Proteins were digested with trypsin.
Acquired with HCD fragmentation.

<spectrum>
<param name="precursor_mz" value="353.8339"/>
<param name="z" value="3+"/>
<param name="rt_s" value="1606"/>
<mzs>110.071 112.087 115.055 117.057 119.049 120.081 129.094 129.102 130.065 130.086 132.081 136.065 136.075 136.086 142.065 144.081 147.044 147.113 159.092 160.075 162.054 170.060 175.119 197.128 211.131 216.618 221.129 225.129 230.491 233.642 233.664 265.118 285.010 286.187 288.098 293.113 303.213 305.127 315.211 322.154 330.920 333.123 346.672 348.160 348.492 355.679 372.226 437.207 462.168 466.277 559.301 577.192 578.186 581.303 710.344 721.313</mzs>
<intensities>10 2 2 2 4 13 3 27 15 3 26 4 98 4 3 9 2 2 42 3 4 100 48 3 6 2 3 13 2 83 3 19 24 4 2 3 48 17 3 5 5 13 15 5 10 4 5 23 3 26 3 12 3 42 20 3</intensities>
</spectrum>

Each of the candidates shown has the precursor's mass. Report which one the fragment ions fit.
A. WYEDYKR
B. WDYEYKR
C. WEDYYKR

A fits best.

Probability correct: 0.99
Peak assignments: y1 = 175.119, y2 = 303.213, y3 = 466.277, y3^2 = 233.642, y4 = 581.303, y5 = 710.344, y5^2 = 355.679, y6^2 = 437.207, y2-NH3 = 286.187, y3-NH3^2 = 225.129, y5-H2O^2 = 346.672, a2 = 322.154, prec-NH3^3 = 348.160, int. YE-CO = 265.118, int. YE = 293.113, R-NH3 immonium = 112.087, Y immonium = 136.075, W immonium = 159.092